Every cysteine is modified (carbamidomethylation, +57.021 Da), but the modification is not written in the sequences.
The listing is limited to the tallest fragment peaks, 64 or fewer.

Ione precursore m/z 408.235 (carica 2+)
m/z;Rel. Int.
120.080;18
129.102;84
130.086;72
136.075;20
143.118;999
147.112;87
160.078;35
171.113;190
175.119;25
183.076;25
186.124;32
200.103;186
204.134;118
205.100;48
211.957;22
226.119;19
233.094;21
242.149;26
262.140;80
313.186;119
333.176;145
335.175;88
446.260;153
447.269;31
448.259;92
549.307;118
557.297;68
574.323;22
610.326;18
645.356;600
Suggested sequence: GIAQLADK (confident)
Mods: none | Elemental formula: C35H62N10O12 | Bond coverage: 6 of 7
Peaks accounted for:
mz,ion
143.118,a(2)
645.356,y(6)
171.113,b(2)
200.103,int AQ
446.260,y(4)
333.176,y(3)
313.186,int IAQ
147.112,y(1)
129.102,y(1)-H2O
262.140,y(2)
130.086,y(1)-NH3
557.297,y(5)-NH3
242.149,b(3)
574.323,y(5)

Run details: Experimental condition: organism: Medusavirus; material: purified virus particles; extract: whole virion proteins, tryptic digest; genome: AP018495. The protein sample was treated with trypsin for digestion. Run on Q Exactive Plus.